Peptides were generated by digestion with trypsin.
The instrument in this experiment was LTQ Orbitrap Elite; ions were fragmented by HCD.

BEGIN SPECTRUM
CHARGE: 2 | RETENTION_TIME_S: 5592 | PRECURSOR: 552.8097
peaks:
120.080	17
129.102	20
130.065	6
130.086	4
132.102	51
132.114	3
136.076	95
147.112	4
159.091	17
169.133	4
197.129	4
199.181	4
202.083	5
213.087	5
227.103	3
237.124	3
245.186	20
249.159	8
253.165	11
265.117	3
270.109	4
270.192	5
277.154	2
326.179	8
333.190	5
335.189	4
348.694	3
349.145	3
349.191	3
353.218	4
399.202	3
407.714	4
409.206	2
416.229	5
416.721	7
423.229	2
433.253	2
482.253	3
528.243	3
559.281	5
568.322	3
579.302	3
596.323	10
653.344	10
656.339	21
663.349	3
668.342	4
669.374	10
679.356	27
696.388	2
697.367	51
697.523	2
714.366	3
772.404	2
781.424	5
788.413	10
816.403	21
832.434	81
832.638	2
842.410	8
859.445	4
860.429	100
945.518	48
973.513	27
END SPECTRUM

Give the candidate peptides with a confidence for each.
IRYYTYLI
Confidence: 99%
Also possible: none

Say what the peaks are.
132.102 -> y1 | 136.076 -> imm. Y | 237.124 -> internal YT-CO | 245.186 -> y2 | 249.159 -> internal YL-CO | 253.165 -> b2-NH3 | 265.117 -> internal YT | 270.192 -> b2 | 277.154 -> internal YL | 416.229 -> b3-NH3 | 433.253 -> b3 | 568.322 -> a4 | 596.323 -> b4 | 669.374 -> a5 | 679.356 -> b5-H2O | 697.367 -> b5 | 832.434 -> a6 | 860.429 -> b6 | 945.518 -> a7 | 973.513 -> b7

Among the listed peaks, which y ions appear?
y1 and y2.

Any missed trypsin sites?
No cut occurred after R2, so the count is 1.

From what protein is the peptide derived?
Complement C3 (C3, P01024), residues 487 to 494.

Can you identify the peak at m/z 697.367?
You are looking at b5 at m/z 697.367, which corresponds to the first 5 residues (IRYYT), charge 1+.